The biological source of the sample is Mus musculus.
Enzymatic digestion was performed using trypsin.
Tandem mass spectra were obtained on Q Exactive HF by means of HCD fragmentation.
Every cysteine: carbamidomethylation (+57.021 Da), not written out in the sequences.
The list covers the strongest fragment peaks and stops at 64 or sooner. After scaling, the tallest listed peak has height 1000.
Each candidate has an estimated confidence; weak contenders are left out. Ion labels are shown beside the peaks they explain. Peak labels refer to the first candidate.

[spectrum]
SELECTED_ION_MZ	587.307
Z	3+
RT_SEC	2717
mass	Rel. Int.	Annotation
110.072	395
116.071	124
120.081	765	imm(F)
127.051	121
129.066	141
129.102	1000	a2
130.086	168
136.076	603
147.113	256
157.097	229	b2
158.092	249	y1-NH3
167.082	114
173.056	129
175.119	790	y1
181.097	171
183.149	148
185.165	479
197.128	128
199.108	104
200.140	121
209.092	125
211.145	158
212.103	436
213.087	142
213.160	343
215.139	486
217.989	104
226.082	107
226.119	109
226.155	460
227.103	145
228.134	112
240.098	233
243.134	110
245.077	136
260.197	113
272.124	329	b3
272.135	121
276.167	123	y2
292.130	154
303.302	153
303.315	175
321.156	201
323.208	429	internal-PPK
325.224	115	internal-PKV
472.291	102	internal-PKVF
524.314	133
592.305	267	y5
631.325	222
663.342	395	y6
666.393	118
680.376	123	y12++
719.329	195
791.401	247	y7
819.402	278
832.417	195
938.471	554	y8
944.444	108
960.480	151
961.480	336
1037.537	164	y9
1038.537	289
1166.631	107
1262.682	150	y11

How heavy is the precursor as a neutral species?
1758.899 Da, found by subtracting 1.00728 from the m/z and multiplying the difference by 3.

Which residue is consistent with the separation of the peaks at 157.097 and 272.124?
They sit 115.027 apart, and that matches aspartate (D) (residue mass 115.027).

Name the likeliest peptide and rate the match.
VGDEPPKVFQASTQTR
Probability: 99%
Lower-ranked matches: nothing close

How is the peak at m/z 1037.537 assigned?
The peak at m/z 1037.537 belongs to y9, i.e. the last 9 residues (VFQASTQTR), charge 1+.

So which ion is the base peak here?
That peak, m/z 129.102, is a2: the first 2 residues (VG), charge 1+, minus CO.